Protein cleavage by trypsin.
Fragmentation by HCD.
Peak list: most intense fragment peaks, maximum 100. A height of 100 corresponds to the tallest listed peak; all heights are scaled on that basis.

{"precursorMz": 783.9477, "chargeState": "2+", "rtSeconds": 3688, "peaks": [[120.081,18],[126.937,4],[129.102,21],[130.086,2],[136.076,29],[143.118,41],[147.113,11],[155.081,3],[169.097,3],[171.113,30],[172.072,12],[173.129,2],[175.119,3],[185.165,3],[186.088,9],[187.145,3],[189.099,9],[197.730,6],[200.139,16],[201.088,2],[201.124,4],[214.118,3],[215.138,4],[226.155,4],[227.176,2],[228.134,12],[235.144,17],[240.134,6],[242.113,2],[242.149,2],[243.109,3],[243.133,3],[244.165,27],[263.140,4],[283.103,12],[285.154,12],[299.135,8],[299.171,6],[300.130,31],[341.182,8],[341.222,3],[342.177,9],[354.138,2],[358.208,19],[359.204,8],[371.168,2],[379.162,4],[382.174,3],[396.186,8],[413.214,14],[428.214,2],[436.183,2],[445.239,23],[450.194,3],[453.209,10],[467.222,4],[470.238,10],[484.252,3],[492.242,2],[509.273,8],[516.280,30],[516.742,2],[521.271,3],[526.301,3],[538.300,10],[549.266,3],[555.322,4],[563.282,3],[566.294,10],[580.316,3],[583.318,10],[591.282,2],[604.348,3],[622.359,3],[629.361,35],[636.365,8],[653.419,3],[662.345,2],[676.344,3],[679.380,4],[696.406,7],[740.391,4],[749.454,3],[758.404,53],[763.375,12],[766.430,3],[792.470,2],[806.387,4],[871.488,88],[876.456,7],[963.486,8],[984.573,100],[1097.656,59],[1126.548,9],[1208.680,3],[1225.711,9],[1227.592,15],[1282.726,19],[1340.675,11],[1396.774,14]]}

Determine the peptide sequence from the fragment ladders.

Precursor at m/z 783.9477 and 2+, hence neutral mass 1565.881 Da.

y ladder as read from the C-terminus, with water plus a proton (19.018) as the base:
y1 147.113: +128.095 = K
y2 244.165: +97.052 = P
y3 358.208: +114.043 = N
y4 445.239: +87.031 = S
y5 516.280: +71.041 = A
y6 629.361: +113.081 = L/I
y7 758.404: +129.043 = E
y8 871.488: +113.084 = L/I
y9 984.573: +113.085 = L/I
y10 1097.656: +113.083 = L/I
y11 1225.711: +128.055 = Q
y12 1282.726: +57.015 = G
y13 1396.774: +114.048 = N
Intact peptide (MH+) less the final y ion: 170.11 = possibly A + V, or G + L/I (order not shown)

b series | from N-terminus | start H+ (1.007):
b2 171.113: +170.106 = possibly A + V, or G + L/I (order not shown)
b3 285.154: +114.041 = N
b4 342.177: +57.023 = G
b5 470.238: +128.061 = Q
b6 583.318: +113.080 = L/I
b7 696.406: +113.088 = L/I

These steps get as far as <gap 170.106>NGQLLLELASNPK, leaving the gaps open. L is written for L/I.

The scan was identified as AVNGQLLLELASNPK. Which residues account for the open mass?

170.106: AV, 170.106 by calculation
The whole peptide comes to 1565.878 Da, against 1565.881 measured.

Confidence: secure
Assigned peaks:
147.113 → y1+
244.165 → y2+
358.208 → y3+
445.239 → y4+
516.280 → y5+
629.361 → y6+
758.404 → y7+
871.488 → y8+
984.573 → y9+
1097.656 → y10+
1225.711 → y11+
1282.726 → y12+
1396.774 → y13+
171.113 → b2+
285.154 → b3+
342.177 → b4+
470.238 → b5+
583.318 → b6+
696.406 → b7+
129.102 → y1-H2O+
130.086 → y1-NH3+
226.155 → y2-H2O+
341.182 → y3-NH3+
428.214 → y4-NH3+
740.391 → y7-H2O+
1208.680 → y11-NH3+
604.348 → y11-H2O++
453.209 → b5-NH3+
566.294 → b6-NH3+
679.380 → b7-NH3+
792.470 → b8-NH3+
143.118 → a2+
555.322 → a6+
172.072 → int NG
186.088 → int GQ
214.118 → int VN
215.138 → int LE-CO
227.176 → int LL
242.149 → int QL
243.133 → int LE
299.135 → int SNP
299.171 → int GQL
300.130 → int NGQ
413.214 → int NGQL